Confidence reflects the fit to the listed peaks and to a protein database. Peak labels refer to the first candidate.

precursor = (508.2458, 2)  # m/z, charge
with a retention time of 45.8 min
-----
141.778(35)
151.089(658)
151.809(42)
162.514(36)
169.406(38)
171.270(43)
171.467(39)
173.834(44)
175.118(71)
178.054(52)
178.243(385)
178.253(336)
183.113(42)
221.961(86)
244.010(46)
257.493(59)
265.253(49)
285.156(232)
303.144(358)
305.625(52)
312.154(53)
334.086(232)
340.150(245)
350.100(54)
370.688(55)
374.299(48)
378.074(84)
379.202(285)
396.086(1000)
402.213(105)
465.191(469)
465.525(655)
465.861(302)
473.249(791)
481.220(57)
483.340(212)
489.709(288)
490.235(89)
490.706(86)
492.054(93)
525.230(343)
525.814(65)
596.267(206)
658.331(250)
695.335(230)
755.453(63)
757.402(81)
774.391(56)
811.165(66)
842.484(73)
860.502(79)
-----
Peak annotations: y2 (303.144), y3 (402.213), y4 (473.249), y6 (658.331), y7 (757.402), y7^2+ (379.202), y7-NH3^2+ (370.688), b3-H2O (340.150), b5-H2O (525.230), b6-H2O (596.267), b7-H2O (695.335), int VGQ (285.156)
Ranking:
1. EEVGQAVHF (prob. 99%)
Precursor mass error: -0.0 ppm | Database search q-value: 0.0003 | Organism: Homo sapiens | Residues whose order the peaks leave open: G4-Q5, H8-F9

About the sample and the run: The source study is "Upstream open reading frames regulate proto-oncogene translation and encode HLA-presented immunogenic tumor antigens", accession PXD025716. The biological material was derived from Homo sapiens. Experimental condition: material: CD34-enriched hematopoietic progenitor cells from mobilized blood; clinical group: benign (no hematological malignancy); extract: HLA class I peptides (W6/32 immunoaffinity); method: nano-LC-MS/MS, Orbitrap Fusion Lumos, CID, positive. Proteolytic digestion was not part of the sample preparation. The fragments were produced by CID.